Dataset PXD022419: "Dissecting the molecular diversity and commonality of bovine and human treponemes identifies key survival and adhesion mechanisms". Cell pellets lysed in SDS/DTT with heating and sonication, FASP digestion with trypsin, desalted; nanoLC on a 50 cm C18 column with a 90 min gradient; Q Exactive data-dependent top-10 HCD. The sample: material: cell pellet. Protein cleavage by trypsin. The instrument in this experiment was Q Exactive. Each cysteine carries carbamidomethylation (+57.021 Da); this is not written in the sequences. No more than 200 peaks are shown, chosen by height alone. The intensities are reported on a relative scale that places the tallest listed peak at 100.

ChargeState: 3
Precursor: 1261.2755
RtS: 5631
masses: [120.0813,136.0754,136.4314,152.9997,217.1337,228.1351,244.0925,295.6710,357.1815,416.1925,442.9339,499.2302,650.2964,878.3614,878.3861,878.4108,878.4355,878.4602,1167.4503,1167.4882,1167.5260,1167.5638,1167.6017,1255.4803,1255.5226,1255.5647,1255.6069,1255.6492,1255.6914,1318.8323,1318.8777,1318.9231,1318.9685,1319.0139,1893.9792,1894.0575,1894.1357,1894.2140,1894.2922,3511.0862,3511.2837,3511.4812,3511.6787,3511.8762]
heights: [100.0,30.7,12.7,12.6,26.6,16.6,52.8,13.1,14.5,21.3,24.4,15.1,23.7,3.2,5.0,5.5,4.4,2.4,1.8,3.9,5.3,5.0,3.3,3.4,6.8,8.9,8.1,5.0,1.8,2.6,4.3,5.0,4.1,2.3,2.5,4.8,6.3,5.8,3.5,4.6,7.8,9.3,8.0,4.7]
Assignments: 650.2964 [y6] | 878.4108 [y8] | 1255.6069 [y11] | 244.0925 [b2] | 357.1815 [b3] | 228.1351 [int NI] | 416.1925 [int PFGN] | 120.0813 [Imm-F] | 136.0754 [Imm-Y]
Best match: ENINPGSITFNDAYTFLPFGNTLFMVEVSGEETK
Confidence: 60%
Lower-ranked matches: something else, probability 40%
Observed mass: 3780.805 Da